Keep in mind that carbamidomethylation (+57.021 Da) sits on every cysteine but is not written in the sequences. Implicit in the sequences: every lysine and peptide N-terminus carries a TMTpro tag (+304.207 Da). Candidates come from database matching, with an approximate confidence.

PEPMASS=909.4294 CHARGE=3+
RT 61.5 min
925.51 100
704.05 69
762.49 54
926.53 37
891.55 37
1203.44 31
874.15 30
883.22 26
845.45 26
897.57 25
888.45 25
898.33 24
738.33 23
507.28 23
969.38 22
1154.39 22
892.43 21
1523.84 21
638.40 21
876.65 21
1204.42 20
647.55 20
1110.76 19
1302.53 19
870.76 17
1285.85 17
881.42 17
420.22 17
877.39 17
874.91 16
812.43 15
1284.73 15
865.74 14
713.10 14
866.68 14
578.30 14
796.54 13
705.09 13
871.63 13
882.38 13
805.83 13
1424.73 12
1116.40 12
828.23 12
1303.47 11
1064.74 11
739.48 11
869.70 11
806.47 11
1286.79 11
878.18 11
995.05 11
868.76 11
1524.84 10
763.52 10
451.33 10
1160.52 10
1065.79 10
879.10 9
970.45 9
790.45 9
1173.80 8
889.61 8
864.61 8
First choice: SAYDALPSTTIVSM[Oxidation]ACCASGSTR
P(correct): 99%
Modified residues: oxidation on M14; Molecular formula: C105[13C]7H185N29[15N]2O41S3; Theoretical neutral mass: 2725.2682 Da; Error: -0.7 ppm; Bonds covered: 11 of 22; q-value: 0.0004; Order not fixed by the main ion series: S1-A5, P7-I11, G20-R23
Fragment annotation:
420.22: y4
507.28: y5
578.30: y6
704.05: b11-H2O++
713.10: b11++
738.33: y7
739.48: y7 iso1
762.49: b12++
812.43: b5
898.33: y8
925.51: b6
926.53: b6 iso1
969.38: y9
970.45: y9 iso1
995.05: b16++
1110.76: b18++
1116.40: y10
1154.39: b19++
1173.80: b20-H2O++
1203.44: y11
1204.42: y11 iso1
1302.53: y12
1303.47: y12 iso1
1424.73: b11
1523.84: b12
1524.84: b12 iso1

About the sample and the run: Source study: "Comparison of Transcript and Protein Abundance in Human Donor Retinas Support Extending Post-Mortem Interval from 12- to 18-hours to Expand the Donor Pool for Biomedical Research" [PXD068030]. The specimen is from Homo sapiens. Conditions of this sample: material: retina (macular punch inferior to fovea); mixed in multiplex: post-mortem interval 12 h and 18 h, 7 donors; fraction: high pH fraction 26% acetonitrile. Proteins were proteolysed with trypsin. MS/MS on Orbitrap Eclipse, fragmentation by CID. Fragment m/z values are accurate only to about 0.5.